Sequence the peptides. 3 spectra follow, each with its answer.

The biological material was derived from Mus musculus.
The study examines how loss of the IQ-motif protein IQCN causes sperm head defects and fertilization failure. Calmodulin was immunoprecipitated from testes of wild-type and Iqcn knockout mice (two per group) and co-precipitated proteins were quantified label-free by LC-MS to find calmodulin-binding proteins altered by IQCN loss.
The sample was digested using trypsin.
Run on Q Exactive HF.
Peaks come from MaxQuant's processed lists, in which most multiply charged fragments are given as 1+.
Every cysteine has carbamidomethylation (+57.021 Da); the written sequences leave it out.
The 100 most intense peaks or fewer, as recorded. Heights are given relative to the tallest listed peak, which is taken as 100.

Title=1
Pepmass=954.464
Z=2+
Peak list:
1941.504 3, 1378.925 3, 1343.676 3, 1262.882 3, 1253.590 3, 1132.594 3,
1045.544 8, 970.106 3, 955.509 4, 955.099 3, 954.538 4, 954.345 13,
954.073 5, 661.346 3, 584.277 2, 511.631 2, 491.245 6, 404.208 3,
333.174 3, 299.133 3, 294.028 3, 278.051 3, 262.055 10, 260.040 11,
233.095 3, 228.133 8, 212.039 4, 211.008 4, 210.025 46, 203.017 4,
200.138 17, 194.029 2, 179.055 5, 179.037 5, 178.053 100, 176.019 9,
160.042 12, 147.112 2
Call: GNIMMTQSPSSLAVSAGEK (prob. 90%)
Modified residues: none; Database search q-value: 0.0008; Order taken from the database: G1-S8, P9-L12, A13-V14, G17-E18
Matched peaks: 147.112 (y_1) | 333.174 (y_3) | 404.208 (y_4) | 491.245 (y_5) | 661.346 (y_7) | 1045.544 (y_11) | 1343.676 (y_14-H2O)

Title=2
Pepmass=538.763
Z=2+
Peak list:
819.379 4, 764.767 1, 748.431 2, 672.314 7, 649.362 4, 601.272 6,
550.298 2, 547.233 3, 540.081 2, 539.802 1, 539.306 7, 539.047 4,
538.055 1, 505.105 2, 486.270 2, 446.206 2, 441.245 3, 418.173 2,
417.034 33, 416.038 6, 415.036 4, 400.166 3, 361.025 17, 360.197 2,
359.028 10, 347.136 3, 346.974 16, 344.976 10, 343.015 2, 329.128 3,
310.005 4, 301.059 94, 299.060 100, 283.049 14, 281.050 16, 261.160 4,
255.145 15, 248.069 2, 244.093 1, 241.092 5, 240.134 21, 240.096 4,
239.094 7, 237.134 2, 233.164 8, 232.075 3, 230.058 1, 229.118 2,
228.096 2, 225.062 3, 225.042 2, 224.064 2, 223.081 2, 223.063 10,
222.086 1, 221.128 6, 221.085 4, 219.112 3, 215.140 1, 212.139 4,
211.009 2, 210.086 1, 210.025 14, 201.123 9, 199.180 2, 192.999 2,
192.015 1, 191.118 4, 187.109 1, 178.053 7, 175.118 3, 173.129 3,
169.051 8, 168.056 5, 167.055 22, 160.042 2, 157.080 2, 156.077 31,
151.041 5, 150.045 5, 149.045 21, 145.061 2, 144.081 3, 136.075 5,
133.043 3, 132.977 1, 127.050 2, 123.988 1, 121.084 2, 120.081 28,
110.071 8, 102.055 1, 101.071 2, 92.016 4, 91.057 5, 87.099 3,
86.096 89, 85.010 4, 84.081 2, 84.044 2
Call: GSLFACSVVH (prob. 95%)
Modified residues: only the fixed ones; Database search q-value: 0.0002; Order taken from the database: G1-S2, S7-V8
Matched peaks: 86.096 (immonium L/I) | 87.099 (immonium L/I isotope) | 110.071 (immonium H) | 120.081 (immonium F) | 121.084 (immonium F isotope) | 127.050 (b_2-H2O) | 133.043 (immonium C(cam)) | 145.061 (b_2) | 156.077 (y_1) | 157.080 (y_1 isotope) | 237.134 (y_2-H2O) | 240.134 (b_3-H2O) | 255.145 (y_2) | 329.128 (int. CSV-H2O) | 347.136 (int. CSV) | 418.173 (int. ACSV) | 441.245 (y_4) | 446.206 (int. CSVV) | 601.272 (y_5) | 672.314 (y_6) | 819.379 (y_7)

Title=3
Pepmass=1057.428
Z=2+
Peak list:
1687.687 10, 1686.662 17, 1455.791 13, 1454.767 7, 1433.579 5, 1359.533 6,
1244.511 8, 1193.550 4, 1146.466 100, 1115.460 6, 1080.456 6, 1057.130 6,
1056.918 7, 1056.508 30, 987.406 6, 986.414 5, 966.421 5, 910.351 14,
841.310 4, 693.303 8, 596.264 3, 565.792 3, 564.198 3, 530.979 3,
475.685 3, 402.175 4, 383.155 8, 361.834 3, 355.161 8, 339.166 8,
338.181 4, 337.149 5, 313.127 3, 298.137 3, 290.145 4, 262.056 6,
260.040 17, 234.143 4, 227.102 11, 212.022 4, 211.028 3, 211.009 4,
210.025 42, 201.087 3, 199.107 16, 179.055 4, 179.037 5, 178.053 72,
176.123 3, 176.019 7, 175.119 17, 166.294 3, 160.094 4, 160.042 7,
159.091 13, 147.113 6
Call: AEPEPTEDEEENFEEYR isolated at M+1 (prob. 90%)
Modified residues: none; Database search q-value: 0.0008; Order taken from the database: A1-E2, P5-E7, E11-F13
Matched peaks: 175.119 (y_1) | 176.123 (y_1 isotope) | 201.087 (b_2) | 298.137 (b_3) | 338.181 (y_2) | 596.264 (y_4) | 986.414 (y_7) | 1056.918 (parent²⁺) | 1115.460 (y_8) | 1244.511 (y_9) | 1359.533 (y_10) | 1686.662 (y_13)